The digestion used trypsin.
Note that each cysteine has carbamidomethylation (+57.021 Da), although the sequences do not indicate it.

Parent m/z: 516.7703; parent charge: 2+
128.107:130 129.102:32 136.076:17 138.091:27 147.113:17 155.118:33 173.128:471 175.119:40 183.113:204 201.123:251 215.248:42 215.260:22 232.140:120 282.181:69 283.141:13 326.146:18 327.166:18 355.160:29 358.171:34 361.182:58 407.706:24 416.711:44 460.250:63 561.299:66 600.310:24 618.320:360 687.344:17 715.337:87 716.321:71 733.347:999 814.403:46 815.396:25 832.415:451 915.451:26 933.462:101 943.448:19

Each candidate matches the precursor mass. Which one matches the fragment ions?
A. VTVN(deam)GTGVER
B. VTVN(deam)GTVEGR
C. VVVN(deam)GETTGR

B, namely VTVN(deam)GTVEGR.

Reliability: 0.99
Peak labels: {"173.13": "a2", "175.12": "y1", "183.11": "b2-H2O", "201.12": "b2", "232.14": "y2", "282.18": "b3-H2O", "358.17": "y7-H2O++", "361.18": "y3", "407.71": "y8-H2O++", "416.71": "y8++", "460.25": "y4", "561.30": "y5", "600.31": "y6-H2O", "618.32": "y6", "715.34": "y7-H2O", "716.32": "y7-NH3", "733.35": "y7", "814.40": "y8-H2O", "815.40": "y8-NH3", "832.42": "y8", "915.45": "y9-H2O", "933.46": "y9"}